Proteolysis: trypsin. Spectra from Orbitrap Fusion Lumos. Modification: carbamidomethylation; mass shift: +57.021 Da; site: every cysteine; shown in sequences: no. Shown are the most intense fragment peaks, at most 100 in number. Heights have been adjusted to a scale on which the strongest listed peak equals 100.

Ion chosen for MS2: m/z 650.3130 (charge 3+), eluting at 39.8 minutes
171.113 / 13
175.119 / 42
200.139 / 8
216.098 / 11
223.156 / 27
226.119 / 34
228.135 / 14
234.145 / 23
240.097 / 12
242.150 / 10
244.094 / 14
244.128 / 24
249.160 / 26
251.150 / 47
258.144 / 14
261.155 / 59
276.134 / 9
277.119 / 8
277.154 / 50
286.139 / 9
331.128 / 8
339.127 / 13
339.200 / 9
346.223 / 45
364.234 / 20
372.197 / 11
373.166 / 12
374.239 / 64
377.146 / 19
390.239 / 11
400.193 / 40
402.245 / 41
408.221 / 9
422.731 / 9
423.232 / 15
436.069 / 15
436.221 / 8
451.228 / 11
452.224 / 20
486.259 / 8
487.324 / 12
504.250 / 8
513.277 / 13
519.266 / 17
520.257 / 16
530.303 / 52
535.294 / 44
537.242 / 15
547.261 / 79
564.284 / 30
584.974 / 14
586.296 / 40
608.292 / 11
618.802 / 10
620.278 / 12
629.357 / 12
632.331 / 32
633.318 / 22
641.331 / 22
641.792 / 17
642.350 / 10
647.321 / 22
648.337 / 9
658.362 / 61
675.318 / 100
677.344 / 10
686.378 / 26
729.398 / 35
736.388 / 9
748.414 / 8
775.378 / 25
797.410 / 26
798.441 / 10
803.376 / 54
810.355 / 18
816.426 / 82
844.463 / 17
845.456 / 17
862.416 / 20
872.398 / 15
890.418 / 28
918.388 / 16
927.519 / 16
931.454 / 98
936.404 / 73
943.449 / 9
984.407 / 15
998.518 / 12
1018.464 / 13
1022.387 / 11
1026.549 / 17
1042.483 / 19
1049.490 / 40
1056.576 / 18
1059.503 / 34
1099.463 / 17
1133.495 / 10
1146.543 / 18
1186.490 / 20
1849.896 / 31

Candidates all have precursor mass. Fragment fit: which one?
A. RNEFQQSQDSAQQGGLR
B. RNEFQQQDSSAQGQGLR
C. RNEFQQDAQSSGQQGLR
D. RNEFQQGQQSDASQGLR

Final answer: A, RNEFQQSQDSAQQGGLR. Matches among the b and y ions: 17 for A, 13 for B, 9 for C and 7 for D.

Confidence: high
Fragment annotation: 675.318 b5, 931.454 y9, 816.426 y8, 547.261 b4, 658.362 y6, 803.376 b6, 530.303 y5, 175.119 y1, 402.245 y4, 400.193 b3, 729.398 y7, 1059.503 y10, 890.418 b7, 775.378 y14^2+, 647.321 a5, 641.331 y6-17, 862.416 a7, 1042.483 y10-17, 1146.543 y11, 519.266 a4, 872.398 b7-18, 228.135 int(GGL), 1018.464 b8, 513.277 y5-17, 372.197 a3, 1133.495 b9